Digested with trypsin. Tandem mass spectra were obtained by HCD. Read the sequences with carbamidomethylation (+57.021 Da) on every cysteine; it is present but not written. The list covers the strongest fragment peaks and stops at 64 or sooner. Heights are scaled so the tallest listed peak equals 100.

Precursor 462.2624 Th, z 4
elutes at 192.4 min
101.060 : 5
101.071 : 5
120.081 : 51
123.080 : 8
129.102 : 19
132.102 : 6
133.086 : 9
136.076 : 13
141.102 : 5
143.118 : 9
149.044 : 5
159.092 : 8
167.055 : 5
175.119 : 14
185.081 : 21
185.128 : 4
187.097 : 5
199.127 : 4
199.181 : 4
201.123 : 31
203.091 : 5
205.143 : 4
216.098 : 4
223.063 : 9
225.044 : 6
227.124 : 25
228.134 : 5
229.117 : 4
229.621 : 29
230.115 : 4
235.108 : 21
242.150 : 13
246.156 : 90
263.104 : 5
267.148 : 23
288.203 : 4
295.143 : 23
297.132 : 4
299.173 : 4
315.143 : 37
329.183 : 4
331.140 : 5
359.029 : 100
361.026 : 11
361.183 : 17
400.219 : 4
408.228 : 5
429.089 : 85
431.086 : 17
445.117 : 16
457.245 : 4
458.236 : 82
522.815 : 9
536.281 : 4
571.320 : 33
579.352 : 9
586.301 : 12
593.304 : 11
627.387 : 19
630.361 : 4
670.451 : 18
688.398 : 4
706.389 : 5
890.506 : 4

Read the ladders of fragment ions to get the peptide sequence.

From precursor m/z 462.2624 and charge 4+, the neutral mass comes to 1845.020 Da.

Here is the y series, read from the C-terminus and starting from water plus a proton (19.018):
y1 175.119: +156.101 = R
y2 246.156: +71.037 = A
y3 361.183: +115.027 = D
y4 458.236: +97.053 = P
y5 571.320: +113.084 = L/I
Remaining mass between the last y ion and MH+: 1274.71 = an open gap

With a proton (1.007) as the starting point, the b ladder from the N-terminus reads:
b2 295.143: +294.136 = possibly F + F
b3 408.228: +113.085 = L/I
b4 536.281: +128.053 = Q
b5 593.304: +57.023 = G
b6 706.389: +113.085 = L/I

Joining the ladders at b 706.389 and y 571.320: 569.33 = an open gap

These singly charged ions give only part of the sequence: [gap 294.136]LQGL[gap 569.33]LPDAR. Any L could be I.

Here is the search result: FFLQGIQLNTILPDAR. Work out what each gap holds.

- FF: calculated 294.137, observed 294.136
- QLNTI: calculated 569.317, observed 569.33
The peptide's calculated mass is 1845.015 Da.

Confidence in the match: 0.99
Marked peaks: 101.071 Q immonium, 120.081 F immonium, 175.119 y1, 229.621 y4++, 246.156 y2, 267.148 a2, 295.143 b2, 299.173 int LQG, 329.183 int LNT, 361.183 y3, 408.228 b3, 458.236 y4, 536.281 b4, 571.320 y5, 593.304 b5, 706.389 b6